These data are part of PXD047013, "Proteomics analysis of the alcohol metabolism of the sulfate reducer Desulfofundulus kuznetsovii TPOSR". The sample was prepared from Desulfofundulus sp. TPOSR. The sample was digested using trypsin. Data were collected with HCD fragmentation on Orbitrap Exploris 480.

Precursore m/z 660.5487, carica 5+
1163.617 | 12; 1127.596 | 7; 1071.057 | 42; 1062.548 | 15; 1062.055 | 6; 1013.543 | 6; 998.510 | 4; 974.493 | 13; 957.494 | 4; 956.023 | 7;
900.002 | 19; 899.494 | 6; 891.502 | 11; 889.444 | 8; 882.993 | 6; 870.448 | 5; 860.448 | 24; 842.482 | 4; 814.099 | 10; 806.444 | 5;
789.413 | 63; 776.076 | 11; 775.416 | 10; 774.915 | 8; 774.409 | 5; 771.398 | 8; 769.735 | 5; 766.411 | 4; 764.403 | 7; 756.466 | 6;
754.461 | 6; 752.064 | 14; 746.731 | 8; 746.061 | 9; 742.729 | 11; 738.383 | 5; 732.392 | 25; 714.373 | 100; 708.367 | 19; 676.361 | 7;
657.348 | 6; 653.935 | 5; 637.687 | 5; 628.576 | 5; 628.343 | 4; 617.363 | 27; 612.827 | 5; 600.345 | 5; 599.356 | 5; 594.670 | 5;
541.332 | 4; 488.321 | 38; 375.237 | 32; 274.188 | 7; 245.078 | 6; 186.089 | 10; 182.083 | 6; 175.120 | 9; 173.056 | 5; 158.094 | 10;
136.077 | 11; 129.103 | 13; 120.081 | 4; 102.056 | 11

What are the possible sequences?
QLDRLKWETAKELGLEDDLANAGDELTVR
ID confidence: 0.99

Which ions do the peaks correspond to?
E immonium (102.056); y1-NH3 (158.094); internal GD (173.056); y1 (175.120); internal AN (186.089); internal ED (245.078); y2 (274.188); y3 (375.237); y4 (488.321); b15+++ (594.670); y5-H2O (599.356); b10-NH3++ (612.827); y5 (617.363); b16+++ (637.687); b18+++ (714.373); y6 (732.392); b19+++ (752.064); b6 (754.461); y7-H2O (771.398); y7 (789.413); b13++ (806.444); y8 (860.448); b15-NH3++ (882.993); b15++ (891.502); b16++ (956.023); y9 (974.493); b17++ (1013.543); b18-H2O++ (1062.055); b18-H2O++ iso1 (1062.548); b18++ (1071.057); b19++ (1127.596)

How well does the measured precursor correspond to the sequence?
Against the calculated m/z of 660.5441, the error is +7.0 ppm.

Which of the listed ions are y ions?
y1, y2, y3, y4, y5, y6, y7, y8 and y9.

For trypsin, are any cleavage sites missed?
After R4, K6 and K11; 3 in total.